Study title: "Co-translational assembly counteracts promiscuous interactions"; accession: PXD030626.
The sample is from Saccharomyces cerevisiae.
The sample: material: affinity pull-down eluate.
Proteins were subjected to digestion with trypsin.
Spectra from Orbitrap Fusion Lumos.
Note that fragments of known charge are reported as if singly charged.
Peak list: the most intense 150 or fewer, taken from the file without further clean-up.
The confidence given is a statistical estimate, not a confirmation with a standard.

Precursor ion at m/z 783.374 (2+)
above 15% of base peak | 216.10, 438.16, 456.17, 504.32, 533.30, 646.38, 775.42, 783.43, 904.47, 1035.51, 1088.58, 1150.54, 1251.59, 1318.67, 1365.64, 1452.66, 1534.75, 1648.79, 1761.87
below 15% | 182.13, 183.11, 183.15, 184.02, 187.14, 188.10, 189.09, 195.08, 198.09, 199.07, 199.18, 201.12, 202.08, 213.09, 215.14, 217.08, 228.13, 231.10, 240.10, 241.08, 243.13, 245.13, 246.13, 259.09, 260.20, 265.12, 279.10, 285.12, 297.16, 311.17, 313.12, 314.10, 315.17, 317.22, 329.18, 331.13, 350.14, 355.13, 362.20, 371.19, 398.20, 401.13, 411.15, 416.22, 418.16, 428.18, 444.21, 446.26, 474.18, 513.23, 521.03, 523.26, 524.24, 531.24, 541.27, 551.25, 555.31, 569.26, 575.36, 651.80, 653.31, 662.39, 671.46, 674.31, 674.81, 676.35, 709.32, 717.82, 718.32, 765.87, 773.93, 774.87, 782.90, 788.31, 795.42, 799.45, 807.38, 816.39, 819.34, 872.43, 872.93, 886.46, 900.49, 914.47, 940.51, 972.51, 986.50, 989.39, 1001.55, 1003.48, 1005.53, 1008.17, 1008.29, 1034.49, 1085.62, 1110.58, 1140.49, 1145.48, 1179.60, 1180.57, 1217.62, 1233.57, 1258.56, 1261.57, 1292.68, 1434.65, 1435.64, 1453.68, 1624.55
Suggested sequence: ISNTDMEELSEGIK
P(correct): 99%
Formula: C64H108N16O27S; Monoisotopic mass: 1564.7291 Da; Intensity explained: 46%; Bonds covered: 12 of 13; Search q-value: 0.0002; Organism: Saccharomyces cerevisiae; Stretches of unproven order: I13-K14
Interpreted peaks:
183.11,b2-H2O
188.10,int NT-CO
189.09,int TD-CO
198.09,int NT-H2O
199.07,int TD-H2O
201.12,b2
202.08,int SN
215.14,int EL-CO
216.10,int NT
217.08,int TD
231.10,int EE-CO
241.08,int EE-H2O
243.13,int EL
259.09,int EE
260.20,y2
297.16,b3-H2O
313.12,int NTD-H2O
315.17,b3
317.22,y3
331.13,int NTD
398.20,b4-H2O
416.22,b4
418.16,int SNTD
446.26,y4
513.23,b5-H2O
531.24,b5
533.30,y5
646.38,y6
674.31,y12-H2O²⁺
717.82,y13-H2O²⁺
718.32,y13-NH3²⁺
774.87,precursor-NH3²⁺
775.42,y7
886.46,y8-H2O
904.47,y8
1035.51,y9
1150.54,y10
1233.57,y11-H2O
1251.59,y11
1365.64,y12
1434.65,y13-H2O
1435.64,y13-NH3
1452.66,y13
1453.68,y13+i